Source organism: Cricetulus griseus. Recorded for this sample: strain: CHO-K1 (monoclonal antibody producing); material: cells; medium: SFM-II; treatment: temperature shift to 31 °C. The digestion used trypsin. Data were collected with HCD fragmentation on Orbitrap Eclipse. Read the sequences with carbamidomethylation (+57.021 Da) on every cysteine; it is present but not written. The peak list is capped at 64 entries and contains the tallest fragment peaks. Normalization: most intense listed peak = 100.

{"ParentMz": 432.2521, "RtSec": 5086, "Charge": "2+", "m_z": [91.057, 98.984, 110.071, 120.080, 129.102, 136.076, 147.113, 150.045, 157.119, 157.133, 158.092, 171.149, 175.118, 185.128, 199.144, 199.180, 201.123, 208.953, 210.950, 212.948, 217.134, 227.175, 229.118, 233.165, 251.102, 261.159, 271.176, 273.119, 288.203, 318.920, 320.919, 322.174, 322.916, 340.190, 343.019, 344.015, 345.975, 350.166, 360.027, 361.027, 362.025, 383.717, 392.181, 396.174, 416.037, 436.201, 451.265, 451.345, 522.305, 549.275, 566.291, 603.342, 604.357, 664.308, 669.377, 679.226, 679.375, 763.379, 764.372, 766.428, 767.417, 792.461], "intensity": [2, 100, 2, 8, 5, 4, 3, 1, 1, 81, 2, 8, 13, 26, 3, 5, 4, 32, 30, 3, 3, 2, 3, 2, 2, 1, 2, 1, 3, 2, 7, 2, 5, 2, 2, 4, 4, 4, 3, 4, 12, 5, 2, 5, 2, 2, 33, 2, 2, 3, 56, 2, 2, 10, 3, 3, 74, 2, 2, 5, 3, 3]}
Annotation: 157.133 a(2) | 679.375 y(5) | 566.291 y(4) | 451.265 y(3) | 185.128 b(2) | 175.118 y(1) | 199.180 LI-28 internal | 136.076 Imm-Y | 201.123 ID-28 internal | 288.203 y(2) | 229.118 ID internal | 792.461 y(6) | 340.190 y(5)^2+ | 271.176 y(2)-17 | 158.092 y(1)-17 | 227.175 LI internal | 392.181 IDY internal
Putative peptide: ALIDYLR - near certain, 99%
Molecular formula: C40H66N10O11
Monoisotopic mass: 862.4913 Da
Precursor mass error: -1.9 ppm
Share of listed intensity explained: 51%
Bonds covered: 6 of 6
Stretches of unproven order: none